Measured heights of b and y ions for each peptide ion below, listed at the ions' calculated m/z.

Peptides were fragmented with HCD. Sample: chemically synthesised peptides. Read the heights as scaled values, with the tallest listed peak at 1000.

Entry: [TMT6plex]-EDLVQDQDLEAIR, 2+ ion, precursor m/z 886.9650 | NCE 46
(175.119 430) = y1
(288.203 50) = y2
(359.213 100) = b1
(359.240 110) = y3
(474.240 1000) = b2
(488.283 40) = y4
(587.324 410) = b3
(601.367 240) = y5
(686.392 230) = b4
(716.394 10) = y6
(814.451 50) = b5
(844.452 70) = y7
(929.478 70) = b6
(959.479 10) = y8
(1172.563 40) = b8
(1299.690 10) = y11

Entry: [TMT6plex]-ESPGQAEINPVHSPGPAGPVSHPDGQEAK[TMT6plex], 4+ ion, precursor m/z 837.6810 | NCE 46
(359.213 580) = b1
(376.276 620) = y1
(446.245 1000) = b2
(447.313 650) = y2
(487.261 80) = y7^2+
(543.298 30) = b3
(555.791 30) = y8^2+
(576.355 300) = y3
(599.307 40) = y9^2+
(600.319 420) = b4
(697.367 50) = y11^2+
(704.414 60) = y4
(725.878 30) = y12^2+
(728.378 860) = b5
(744.886 20) = b12^2+
(761.435 640) = y5
(788.402 50) = b13^2+
(799.415 490) = b6
(809.923 30) = y14^2+
(838.434 40) = y15^2+
(865.439 30) = b15^2+
(876.462 170) = y6
(886.960 50) = y16^2+
(928.457 1000) = b7
(930.476 60) = y17^2+
(973.515 780) = y7
(1041.541 190) = b8
(1110.574 90) = y8
(1155.584 390) = b9
(1197.606 50) = y9
(1252.637 50) = b10
(1351.706 40) = b11
(1451.736 20) = y27^2+

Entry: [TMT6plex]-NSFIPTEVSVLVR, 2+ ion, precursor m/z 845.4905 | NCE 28
(175.119 310) = y1
(274.187 30) = y2
(344.213 260) = b1
(387.271 40) = y3
(431.245 200) = b2
(486.340 20) = y4
(573.372 40) = y5
(578.314 510) = b3
(672.440 200) = y6
(691.398 1000) = b4
(902.531 30) = y8
(999.583 850) = y9
(1018.541 110) = b7
(1112.667 160) = y10
(1117.609 50) = b8
(1204.641 20) = b9
(1259.736 80) = y11
(1303.710 50) = b10
(1346.768 140) = y12
(1416.794 30) = b11
(1515.862 50) = b12

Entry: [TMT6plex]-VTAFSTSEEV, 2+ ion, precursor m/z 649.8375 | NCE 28
(118.086 185) = y1
(247.129 308) = y2
(329.239 108) = b1
(376.171 92) = y3
(463.203 62) = y4
(501.323 446) = b3
(648.392 984) = b4
(735.424 738) = b5
(836.472 1000) = b6
(923.504 584) = b7
(1052.546 877) = b8
(1181.589 185) = b9

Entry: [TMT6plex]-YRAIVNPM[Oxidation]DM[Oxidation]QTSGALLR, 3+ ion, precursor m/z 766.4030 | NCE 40
(175.119 1000) = y1
(275.171 350) = b2^2+
(288.203 130) = y2
(310.690 220) = b3^2+
(359.216 10) = y7^2+
(367.232 230) = b4^2+
(393.234 140) = b1
(401.287 120) = y3
(416.766 250) = b5^2+
(472.324 100) = y4
(473.787 930) = b6^2+
(522.314 540) = b7^2+
(529.346 390) = y5
(549.335 150) = b2
(595.831 60) = b8^2+
(616.378 780) = y6
(620.372 140) = b3
(653.345 170) = b9^2+
(717.425 1000) = y7
(733.456 250) = b4
(832.524 290) = b5
(845.484 470) = y8
(946.567 990) = b6
(992.519 60) = y9
(1107.546 40) = y10

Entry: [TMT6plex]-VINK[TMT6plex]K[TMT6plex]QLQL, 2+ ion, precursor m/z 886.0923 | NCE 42
(132.102 10) = y1
(260.160 20) = y2
(329.239 1000) = b1
(442.323 350) = b2
(457.315 50) = b4^2+
(556.366 250) = b3
(608.413 20) = y6^2+
(635.944 260) = b5^2+
(665.435 50) = y7^2+
(699.974 580) = b6^2+
(721.977 30) = y8^2+
(756.516 280) = b7^2+
(820.545 90) = b8^2+
(858.561 170) = y5
(913.624 230) = b4
(1215.819 90) = y6
(1329.862 150) = y7
(1442.946 100) = y8

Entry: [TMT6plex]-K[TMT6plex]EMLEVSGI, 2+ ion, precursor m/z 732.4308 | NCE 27
(132.102 20) = y1
(189.123 30) = y2
(276.155 60) = y3
(375.224 30) = y4
(480.801 90) = b4^2+
(504.266 10) = y5
(545.323 530) = b5^2+
(587.428 10) = b1
(594.857 1000) = b6^2+
(638.373 770) = b7^2+
(666.883 440) = b8^2+
(716.471 20) = b2
(847.511 20) = b3
(960.595 30) = b4
(1089.638 70) = b5
(1188.706 50) = b6
(1275.738 10) = b7

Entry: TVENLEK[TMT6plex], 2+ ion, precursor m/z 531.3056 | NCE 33
(201.123 490) = b2
(330.166 80) = b3
(376.276 750) = y1
(444.209 50) = b4
(505.318 1000) = y2
(618.402 420) = y3
(732.445 430) = y4
(861.488 480) = y5

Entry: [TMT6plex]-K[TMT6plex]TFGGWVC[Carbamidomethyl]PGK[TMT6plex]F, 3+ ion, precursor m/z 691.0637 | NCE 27
(166.086 30) = y1
(294.218 30) = b1^2+
(339.213 240) = y4^2+
(344.742 40) = b2^2+
(418.276 90) = b3^2+
(419.228 270) = y5^2+
(446.786 50) = b4^2+
(475.297 120) = b5^2+
(523.344 30) = y2
(568.337 590) = b6^2+
(580.366 100) = y3
(587.428 20) = b1
(617.871 840) = b7^2+
(677.418 1000) = y4
(697.886 950) = b8^2+
(835.544 10) = b3
(837.449 340) = y5
(936.517 90) = y6
(949.587 30) = b5
(1135.666 60) = b6
(1234.735 70) = b7
(1236.640 20) = y9
(1394.766 30) = b8

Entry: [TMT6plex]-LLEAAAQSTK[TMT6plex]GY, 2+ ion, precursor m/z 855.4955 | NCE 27
(343.254 470) = b1
(456.338 390) = b2
(585.381 610) = b3
(596.361 160) = y3
(656.418 360) = b4
(684.372 20) = y11^2+
(697.408 150) = y4
(727.455 530) = b5
(736.448 1000) = b10^2+
(764.959 630) = b11^2+
(784.440 380) = y5
(798.492 330) = b6
(912.499 320) = y6
(926.551 270) = b7
(983.536 440) = y7
(1013.583 110) = b8
(1054.573 340) = y8
(1114.631 40) = b9
(1125.610 480) = y9
(1254.653 320) = y10
(1367.737 390) = y11

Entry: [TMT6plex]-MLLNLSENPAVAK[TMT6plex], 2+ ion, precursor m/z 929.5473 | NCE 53
(361.211 1000) = b1
(376.276 130) = y1
(447.313 130) = y2
(474.295 530) = b2
(546.381 30) = y3
(587.379 190) = b3
(617.418 10) = y4
(701.422 190) = b4
(714.471 20) = y5
(814.506 30) = b5
(901.538 20) = b6

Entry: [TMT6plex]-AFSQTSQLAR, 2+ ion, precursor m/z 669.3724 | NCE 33
(175.119 1000) = y1
(246.156 100) = y2
(301.207 790) = b1
(359.240 120) = y3
(448.276 340) = b2
(487.299 50) = y4
(535.308 190) = b3
(574.331 120) = y5
(663.366 390) = b4
(675.378 180) = y6
(764.414 230) = b5
(803.437 130) = y7
(851.446 190) = b6
(890.469 310) = y8
(979.505 390) = b7
(1037.537 430) = y9
(1092.589 220) = b8
(1163.626 200) = b9

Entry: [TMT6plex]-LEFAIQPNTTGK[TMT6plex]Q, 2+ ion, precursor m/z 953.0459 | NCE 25
(343.254 280) = b1
(472.297 460) = b2
(487.777 20) = y7^2+
(504.334 60) = y2
(561.356 170) = y3
(619.365 290) = b3
(662.403 130) = y4
(690.402 450) = b4
(763.451 70) = y5
(803.486 660) = b5
(877.494 50) = y6
(880.011 460) = b12^2+
(931.545 990) = b6
(974.547 1000) = y7
(1102.605 230) = y8
(1142.641 20) = b8
(1215.689 110) = y9
(1243.688 20) = b9
(1286.727 60) = y10
(1344.736 20) = b10
(1562.838 20) = y12

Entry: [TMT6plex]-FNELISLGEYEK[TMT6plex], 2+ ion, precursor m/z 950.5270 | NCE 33
(376.276 960) = y1
(377.239 530) = b1
(491.282 330) = b2
(505.318 340) = y2
(620.324 970) = b3
(668.382 470) = y3
(733.408 1000) = b4
(797.424 160) = y4
(846.492 920) = b5
(854.446 820) = y5
(933.524 460) = b6
(967.530 300) = y6
(1046.608 200) = b7
(1054.562 860) = y7
(1103.630 90) = b8
(1167.646 310) = y8
(1232.672 140) = b9
(1280.730 160) = y9
(1395.736 50) = b10
(1409.773 50) = y10
(1523.815 90) = y11
(1524.778 130) = b11